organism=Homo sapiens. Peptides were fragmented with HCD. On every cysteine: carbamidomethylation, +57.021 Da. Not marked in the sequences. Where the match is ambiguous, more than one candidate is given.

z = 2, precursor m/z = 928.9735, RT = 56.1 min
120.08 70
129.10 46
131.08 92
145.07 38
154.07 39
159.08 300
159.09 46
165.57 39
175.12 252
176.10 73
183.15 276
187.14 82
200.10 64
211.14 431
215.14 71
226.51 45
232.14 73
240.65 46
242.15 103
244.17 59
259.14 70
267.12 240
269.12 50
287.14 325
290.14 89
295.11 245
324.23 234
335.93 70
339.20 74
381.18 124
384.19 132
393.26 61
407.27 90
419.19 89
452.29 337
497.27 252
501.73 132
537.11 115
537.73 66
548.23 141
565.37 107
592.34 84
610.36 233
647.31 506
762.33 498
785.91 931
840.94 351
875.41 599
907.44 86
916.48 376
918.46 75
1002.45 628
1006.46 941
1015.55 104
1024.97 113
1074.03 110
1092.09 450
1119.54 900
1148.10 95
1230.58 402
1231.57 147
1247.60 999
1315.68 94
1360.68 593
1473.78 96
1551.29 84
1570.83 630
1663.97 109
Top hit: SAQPLLQLMLDVEEDR
Assignment confidence: 99%
Modifications: none
Precursor mass error: -1.4 ppm
Protein: Receptor-type tyrosine-protein phosphatase R (PTPRR, Q15256)
Neutral mass: 1855.932 Da
Fragment ions:
| m/z | ion |
|---|---|
| 175.12 | y1 |
| 290.14 | y2 |
| 419.19 | y3 |
| 548.23 | y4 |
| 647.31 | y5 |
| 762.33 | y6 |
| 875.41 | y7 |
| 1006.46 | y8 |
| 1119.54 | y9 |
| 1247.60 | y10 |
| 1360.68 | y11 |
| 1473.78 | y12 |
| 1570.83 | y13 |
| 785.91 | y13^2+ |
| 159.08 | b2 |
| 287.14 | b3 |
| 384.19 | b4 |
| 497.27 | b5 |
| 610.36 | b6 |
| 1230.58 | y10-NH3 |
| 840.94 | y14-H2O^2+ |
| 269.12 | b3-H2O |
| 592.34 | b6-H2O |
| 131.08 | a2 |
| 259.14 | a3 |
| 183.15 | PL-CO internal |
| 200.10 | AQ internal |
| 211.14 | PL internal |
| 242.15 | LQ internal |
| 324.23 | PLL internal |
| 339.20 | QPL internal |
| 452.29 | QPLL internal |
| 565.37 | PLLQL internal |